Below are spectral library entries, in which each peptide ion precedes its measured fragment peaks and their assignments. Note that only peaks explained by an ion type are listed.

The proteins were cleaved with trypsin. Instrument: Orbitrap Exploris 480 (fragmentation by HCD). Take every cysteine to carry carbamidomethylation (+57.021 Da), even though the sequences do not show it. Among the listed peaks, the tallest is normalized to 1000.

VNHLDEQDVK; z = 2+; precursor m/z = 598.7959
110.071 (765) <H immonium>
129.102 (1000) <y1-H2O>
130.085 (521) <y1-NH3>
147.112 (810) <y1>
214.117 (154) <b2>
246.180 (605) <y2>
252.108 (149) <NH internal>
334.150 (127) <b3-NH3>
351.176 (233) <b3>
492.240 (351) <y8^2+>
579.291 (103) <b5>
590.283 (124) <p-NH3^2+>
733.329 (278) <y6>
846.419 (347) <y7>
951.418 (259) <b8>
Chance of being right: 0.99